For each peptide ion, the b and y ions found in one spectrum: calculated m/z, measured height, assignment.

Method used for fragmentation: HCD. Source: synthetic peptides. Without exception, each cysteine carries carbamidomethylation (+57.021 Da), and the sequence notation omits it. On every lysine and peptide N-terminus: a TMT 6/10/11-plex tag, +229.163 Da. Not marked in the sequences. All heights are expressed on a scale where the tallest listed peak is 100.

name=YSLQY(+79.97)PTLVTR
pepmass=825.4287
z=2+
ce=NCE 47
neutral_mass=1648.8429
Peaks
* '175.119' '93' "y1"
* '276.167' '34' "y2"
* '295.187' '3' "y5++"
* '375.235' '24' "y3"
* '393.234' '68' "b1"
* '480.266' '85' "b2"
* '488.319' '17' "y4"
* '589.367' '3' "y5"
* '593.350' '59' "b3"
* '686.420' '23' "y6"
* '721.408' '100' "b4"
* '929.449' '3' "y7"
* '964.438' '22' "b5"
//

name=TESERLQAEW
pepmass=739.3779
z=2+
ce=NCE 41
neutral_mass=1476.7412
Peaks
* '205.097' '55' "y1"
* '331.218' '55' "b1"
* '416.722' '66' "b5++"
* '460.260' '90' "b2"
* '537.293' '52' "b7++"
* '547.292' '97' "b3"
* '572.812' '28' "b8++"
* '637.333' '55' "b9++"
* '676.335' '100' "b4"
* '802.421' '62' "y6"
* '832.436' '41' "b5"
* '931.463' '14' "y7"
* '945.520' '28' "b6"
* '1018.495' '72' "y8"
* '1073.579' '17' "b7"
* '1147.538' '41' "y9"
//

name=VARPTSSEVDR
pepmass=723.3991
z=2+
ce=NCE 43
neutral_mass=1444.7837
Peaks
* '175.119' '100' "y1"
* '290.146' '4' "y2"
* '329.239' '22' "b1"
* '389.214' '21' "y3"
* '400.276' '10' "b2"
* '529.296' '12' "b8++"
* '556.377' '13' "b3"
* '636.343' '21' "b10++"
* '890.421' '24' "y8"
* '1057.584' '14' "b8"
* '1271.679' '25' "b10"
//